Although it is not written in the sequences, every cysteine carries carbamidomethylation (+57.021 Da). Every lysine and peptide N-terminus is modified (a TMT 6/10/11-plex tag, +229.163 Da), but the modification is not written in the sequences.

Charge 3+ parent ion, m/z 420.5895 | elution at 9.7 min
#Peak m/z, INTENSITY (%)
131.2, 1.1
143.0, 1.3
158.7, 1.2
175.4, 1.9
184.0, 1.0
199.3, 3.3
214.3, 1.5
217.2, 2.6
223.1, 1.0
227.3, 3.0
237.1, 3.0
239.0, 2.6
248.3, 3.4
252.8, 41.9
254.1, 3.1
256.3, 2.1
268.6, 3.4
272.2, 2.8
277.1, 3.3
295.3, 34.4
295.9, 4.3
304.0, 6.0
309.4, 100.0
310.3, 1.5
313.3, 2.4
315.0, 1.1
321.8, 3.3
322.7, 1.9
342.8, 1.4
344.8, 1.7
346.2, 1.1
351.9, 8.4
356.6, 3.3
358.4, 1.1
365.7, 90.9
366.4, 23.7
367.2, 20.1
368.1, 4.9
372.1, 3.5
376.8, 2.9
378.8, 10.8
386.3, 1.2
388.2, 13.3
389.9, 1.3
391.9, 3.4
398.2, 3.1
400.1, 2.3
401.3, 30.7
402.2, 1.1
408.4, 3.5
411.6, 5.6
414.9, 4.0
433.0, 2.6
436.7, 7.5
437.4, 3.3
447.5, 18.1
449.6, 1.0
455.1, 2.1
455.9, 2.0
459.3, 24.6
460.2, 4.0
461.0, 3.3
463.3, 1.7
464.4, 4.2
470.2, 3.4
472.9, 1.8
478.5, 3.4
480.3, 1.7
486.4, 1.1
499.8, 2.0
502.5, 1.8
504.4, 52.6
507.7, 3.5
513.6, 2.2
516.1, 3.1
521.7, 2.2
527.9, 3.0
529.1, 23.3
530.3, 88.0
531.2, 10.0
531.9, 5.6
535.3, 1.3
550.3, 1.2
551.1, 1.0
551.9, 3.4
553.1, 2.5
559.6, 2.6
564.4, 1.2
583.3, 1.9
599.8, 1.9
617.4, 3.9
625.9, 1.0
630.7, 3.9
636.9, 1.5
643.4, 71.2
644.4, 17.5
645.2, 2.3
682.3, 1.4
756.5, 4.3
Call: HHLLAAVNR
Confidence: 0.99
Mods: only the fixed ones; Molecular formula: C53[13C]4H95N18[15N]O13; Theoretical neutral mass: 1258.7461 Da; Error: +0.4 ppm; Explained intensity: 65%; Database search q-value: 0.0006; Species: Mus musculus; Neutral mass: 1258.747 Da; Stretches of unproven order: V7-R9
Assignments:
252.8  b2^2
309.4  b3^2
365.7  b4^2
378.8  y7^2
388.2  y3
401.3  b5^2
447.5  y8^2
459.3  y4
460.2  y4 iso1
504.4  b2
530.3  y5
531.2  y5 iso1
617.4  b3
643.4  y6
644.4  y6 iso1
756.5  y7

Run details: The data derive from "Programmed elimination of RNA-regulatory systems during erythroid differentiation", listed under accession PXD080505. The study's record names Homo sapiens and Mus musculus. Sample details: material: sorted blood reticulocytes; method: TMT multiplexed, SPS-MS3 with FAIMS; fraction: BPRP fraction 01. Protein cleavage by trypsin. Acquired with CID fragmentation. Fragments were measured at unit resolution, so match them within 0.5 m/z.